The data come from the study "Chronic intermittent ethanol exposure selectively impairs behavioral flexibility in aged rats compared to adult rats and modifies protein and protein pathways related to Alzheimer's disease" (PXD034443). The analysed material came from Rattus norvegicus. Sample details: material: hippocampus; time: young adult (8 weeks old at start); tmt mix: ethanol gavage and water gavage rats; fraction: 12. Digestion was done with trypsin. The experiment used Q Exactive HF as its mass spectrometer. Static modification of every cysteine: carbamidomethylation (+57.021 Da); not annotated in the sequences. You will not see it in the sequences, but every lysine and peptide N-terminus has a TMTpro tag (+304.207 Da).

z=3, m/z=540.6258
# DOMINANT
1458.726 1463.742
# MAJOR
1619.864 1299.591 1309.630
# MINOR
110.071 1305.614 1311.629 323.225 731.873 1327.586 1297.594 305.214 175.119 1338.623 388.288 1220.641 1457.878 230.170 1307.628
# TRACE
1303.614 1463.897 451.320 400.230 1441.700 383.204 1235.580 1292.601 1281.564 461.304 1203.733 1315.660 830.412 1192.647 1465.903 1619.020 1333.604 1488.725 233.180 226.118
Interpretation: CYCKPQR
Estimated confidence: highly likely
Modified residues: only the fixed ones
Formula: C57[13C]14H116N16[15N]4O18S2
Bond coverage: 2 of 6
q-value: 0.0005
Protein: Pituitary adenylate cyclase-activating polypeptide type I receptor (Adcyap1r1, P32215)
Organism: Rattus norvegicus
Precursor neutral mass: 1618.856 Da
Explained peaks: y1 (175.119); whole tag (305.214); y3-17 (383.204); y3 (400.230); a4 (1192.647); b4 (1220.641); p (1619.864)